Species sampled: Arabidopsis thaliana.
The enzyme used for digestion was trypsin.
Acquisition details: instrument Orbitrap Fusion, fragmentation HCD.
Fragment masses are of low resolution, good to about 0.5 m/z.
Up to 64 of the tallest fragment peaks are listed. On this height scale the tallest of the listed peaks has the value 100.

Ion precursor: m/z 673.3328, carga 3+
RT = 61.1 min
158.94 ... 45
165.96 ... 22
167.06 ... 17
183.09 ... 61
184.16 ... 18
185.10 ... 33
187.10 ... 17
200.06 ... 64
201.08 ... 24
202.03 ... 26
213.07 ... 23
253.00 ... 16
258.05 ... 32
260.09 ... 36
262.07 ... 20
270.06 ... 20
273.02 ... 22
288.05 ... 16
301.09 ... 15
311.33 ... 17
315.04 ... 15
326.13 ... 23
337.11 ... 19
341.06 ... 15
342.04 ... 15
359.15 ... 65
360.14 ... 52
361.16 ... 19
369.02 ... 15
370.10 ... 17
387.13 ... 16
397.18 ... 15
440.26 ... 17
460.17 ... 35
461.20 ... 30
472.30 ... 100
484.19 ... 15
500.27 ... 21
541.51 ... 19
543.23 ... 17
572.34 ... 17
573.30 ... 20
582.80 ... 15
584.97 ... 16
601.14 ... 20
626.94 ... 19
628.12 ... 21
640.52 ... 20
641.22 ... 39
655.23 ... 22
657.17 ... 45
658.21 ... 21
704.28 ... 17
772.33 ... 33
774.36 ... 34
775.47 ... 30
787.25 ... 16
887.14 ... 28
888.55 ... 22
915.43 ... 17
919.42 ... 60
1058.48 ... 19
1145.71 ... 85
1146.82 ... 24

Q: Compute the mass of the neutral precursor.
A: 2016.977 Da [(m/z − 1.00728) × 3].

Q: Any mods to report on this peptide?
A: No modification to report.

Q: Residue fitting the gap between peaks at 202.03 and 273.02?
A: Observed difference: 70.99. Matching residue: alanine (A). Residue mass: 71.04.

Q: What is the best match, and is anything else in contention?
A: SNANITGEQALFDGQPDLK - high

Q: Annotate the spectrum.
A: 202.03 [b2]; 260.09 [y2]; 273.02 [b3]; 359.15 [a4]; 369.02 [b4-H2O]; 370.10 [b4-NH3]; 387.13 [b4]; 460.17 [y8++]; 472.30 [y4]; 500.27 [b5]; 573.30 [a6]; 601.14 [b6]; 641.22 [b7-NH3]; 657.17 [y6]; 772.33 [y7]; 787.25 [b8]; 915.43 [b9]; 919.42 [y8]

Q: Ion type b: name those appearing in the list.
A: b2, b3, b4, b5, b6, b8 and b9.

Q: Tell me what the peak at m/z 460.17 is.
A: Peak m/z 460.17 -> y8++: the last 8 residues (FDGQPDLK), charge 2+.

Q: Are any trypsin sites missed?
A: No, none.

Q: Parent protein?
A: Transcription factor SPATULA (SPT, Q9FUA4), residues 351 to 369; the same sequence is also encoded elsewhere (other genes: 3).